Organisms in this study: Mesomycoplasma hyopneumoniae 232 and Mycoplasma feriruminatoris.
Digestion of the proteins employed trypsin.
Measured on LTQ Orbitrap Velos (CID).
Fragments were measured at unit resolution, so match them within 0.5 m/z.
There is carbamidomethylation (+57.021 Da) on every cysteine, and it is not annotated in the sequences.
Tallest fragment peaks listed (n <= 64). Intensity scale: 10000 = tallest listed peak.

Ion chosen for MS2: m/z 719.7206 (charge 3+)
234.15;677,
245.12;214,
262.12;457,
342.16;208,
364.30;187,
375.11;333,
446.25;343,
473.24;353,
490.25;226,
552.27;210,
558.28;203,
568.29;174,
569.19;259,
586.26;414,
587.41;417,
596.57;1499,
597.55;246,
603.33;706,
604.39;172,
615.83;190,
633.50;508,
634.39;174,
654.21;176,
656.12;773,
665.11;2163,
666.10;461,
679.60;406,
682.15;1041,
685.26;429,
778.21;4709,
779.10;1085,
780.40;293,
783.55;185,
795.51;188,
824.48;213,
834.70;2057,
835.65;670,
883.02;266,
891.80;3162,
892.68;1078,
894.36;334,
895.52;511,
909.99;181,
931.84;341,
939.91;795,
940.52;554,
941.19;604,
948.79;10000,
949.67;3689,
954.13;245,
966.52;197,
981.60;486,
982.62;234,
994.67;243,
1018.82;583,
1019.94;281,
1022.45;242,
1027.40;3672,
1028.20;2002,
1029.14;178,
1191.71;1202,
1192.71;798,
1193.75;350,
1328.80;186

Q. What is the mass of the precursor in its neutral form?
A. 2156.140 Da, from (m/z − 1.00728) × 3.

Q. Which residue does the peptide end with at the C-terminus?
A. Lysine, symbol K.

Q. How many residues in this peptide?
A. The peptide is 19 residues long.

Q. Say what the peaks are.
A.
234.15	a2
245.12	b2-NH3
262.12	b2
473.24	b4-NH3
490.25	b4
586.26	b5-NH3
596.57	y11²⁺
603.33	b5
604.39	b5 M+1
633.50	y6
634.39	y6 M+1
665.11	y12²⁺
682.15	y18³⁺
778.21	y14²⁺
780.40	y7
834.70	y15²⁺
891.80	y16²⁺
894.36	y8
948.79	y17²⁺
981.60	y9
982.62	y9 M+1
1022.45	y18²⁺
1191.71	y11
1192.71	y11 M+1
1328.80	y12

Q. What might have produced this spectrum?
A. NFNNLIIHPLSNFSAQSIK [confident]

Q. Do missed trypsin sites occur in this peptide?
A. Count: 0.

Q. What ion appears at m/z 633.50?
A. m/z 633.50 is labelled y6, which refers to the last 6 residues (SAQSIK), charge 1+.

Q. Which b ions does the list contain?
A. b2, b4 and b5.